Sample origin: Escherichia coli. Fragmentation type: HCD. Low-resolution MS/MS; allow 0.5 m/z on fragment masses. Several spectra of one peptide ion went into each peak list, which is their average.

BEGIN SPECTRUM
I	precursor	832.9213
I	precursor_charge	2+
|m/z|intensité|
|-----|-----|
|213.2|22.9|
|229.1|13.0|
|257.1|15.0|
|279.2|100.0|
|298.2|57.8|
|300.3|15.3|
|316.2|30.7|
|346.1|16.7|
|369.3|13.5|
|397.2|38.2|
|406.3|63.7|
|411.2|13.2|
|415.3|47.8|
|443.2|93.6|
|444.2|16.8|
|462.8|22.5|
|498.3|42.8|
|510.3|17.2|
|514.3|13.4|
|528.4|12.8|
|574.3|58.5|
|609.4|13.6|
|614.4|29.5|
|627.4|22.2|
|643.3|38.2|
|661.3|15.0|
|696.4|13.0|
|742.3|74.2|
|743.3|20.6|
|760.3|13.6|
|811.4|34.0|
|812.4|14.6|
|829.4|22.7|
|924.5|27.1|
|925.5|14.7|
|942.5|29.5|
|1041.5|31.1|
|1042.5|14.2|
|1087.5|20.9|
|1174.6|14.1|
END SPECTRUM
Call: Q(-17.03)YAPMSVAQQSLVLF [secure, 99%]
Molecular formula: C77H117N17O22S | Calculated monoisotopic mass: 1663.8280 Da | Explained intensity: 43% | Order taken from the database: Q1-A3, A8-Q10, L12-V13, L14-F15
Peaks accounted for:
257.1: b2-H2O
279.2: y2
346.1: b3
443.2: b4
444.2: b4 M+1
574.3: b5
643.3: b6-H2O
661.3: b6
742.3: b7-H2O
760.3: b7
942.5: b9-NH3
1087.5: b10
1174.6: b11